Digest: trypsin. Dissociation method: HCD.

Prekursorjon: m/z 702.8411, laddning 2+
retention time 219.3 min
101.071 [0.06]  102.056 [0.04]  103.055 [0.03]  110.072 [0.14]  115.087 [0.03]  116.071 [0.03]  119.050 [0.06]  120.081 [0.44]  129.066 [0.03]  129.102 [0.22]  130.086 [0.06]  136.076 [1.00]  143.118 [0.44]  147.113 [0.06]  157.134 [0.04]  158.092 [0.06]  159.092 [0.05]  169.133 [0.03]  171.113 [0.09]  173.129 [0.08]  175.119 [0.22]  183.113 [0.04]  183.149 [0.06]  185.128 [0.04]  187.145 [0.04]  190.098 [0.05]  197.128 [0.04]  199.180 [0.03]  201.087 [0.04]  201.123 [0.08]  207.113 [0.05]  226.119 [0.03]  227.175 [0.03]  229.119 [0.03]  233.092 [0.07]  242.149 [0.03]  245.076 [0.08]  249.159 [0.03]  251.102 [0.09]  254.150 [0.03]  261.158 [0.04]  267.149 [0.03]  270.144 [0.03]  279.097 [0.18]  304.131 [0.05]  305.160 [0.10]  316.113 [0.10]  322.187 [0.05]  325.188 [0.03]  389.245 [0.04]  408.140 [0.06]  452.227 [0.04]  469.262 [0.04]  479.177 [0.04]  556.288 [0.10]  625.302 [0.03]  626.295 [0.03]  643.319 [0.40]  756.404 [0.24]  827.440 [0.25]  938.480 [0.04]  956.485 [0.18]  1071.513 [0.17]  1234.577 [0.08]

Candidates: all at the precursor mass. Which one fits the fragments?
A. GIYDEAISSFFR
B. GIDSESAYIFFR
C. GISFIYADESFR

Answer: A (GIYDEAISSFFR).

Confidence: confident
Ion assignments: 175.119: y_1 | 322.187: y_2 | 556.288: y_4 | 643.319: y_5 | 756.404: y_6 | 827.440: y_7 | 956.485: y_8 | 1071.513: y_9 | 1234.577: y_10 | 171.113: b_2 | 158.092: y_1-NH3 | 305.160: y_2-NH3 | 452.227: y_3-NH3 | 626.295: y_5-NH3 | 938.480: y_8-H2O | 143.118: a_2 | 157.134: int. AI-CO | 173.129: int. IS-CO | 183.113: int. IS-H2O | 185.128: int. AI | 201.087: int. EA | 201.123: int. IS | 245.076: int. DE | 251.102: int. YD-CO | 279.097: int. YD | 316.113: int. DEA | 408.140: int. YDE | 479.177: int. YDEA | 102.056: immonium E | 120.081: immonium F | 136.076: immonium Y